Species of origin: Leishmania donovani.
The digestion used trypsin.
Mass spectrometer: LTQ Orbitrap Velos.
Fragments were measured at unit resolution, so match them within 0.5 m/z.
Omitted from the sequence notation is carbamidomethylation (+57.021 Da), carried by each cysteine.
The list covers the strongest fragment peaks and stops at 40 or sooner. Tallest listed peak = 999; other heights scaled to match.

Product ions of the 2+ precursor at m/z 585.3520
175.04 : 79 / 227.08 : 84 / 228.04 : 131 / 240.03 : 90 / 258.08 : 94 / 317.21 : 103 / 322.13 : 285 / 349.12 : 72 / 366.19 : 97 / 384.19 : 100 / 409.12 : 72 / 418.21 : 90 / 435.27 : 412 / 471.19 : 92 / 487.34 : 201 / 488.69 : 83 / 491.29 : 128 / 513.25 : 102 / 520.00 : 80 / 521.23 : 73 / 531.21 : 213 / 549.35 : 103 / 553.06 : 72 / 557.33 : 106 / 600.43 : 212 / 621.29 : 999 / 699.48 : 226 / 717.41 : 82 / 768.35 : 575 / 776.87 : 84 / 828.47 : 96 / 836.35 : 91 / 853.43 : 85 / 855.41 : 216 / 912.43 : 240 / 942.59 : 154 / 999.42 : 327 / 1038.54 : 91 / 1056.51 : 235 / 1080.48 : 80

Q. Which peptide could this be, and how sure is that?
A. INNEVLGILGK [firm]

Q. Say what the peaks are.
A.
b2	228.04
y3	317.21
b4	471.19
y5	487.34
b5-NH3	553.06
y6	600.43
y7	699.48
y8	828.47
b8-NH3	836.35
b8	853.43
y9	942.59
y10	1056.51

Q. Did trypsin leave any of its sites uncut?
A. No missed cleavages.

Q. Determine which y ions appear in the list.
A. y3, y5, y6, y7, y8, y9 and y10.

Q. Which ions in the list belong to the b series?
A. b2, b4 and b8.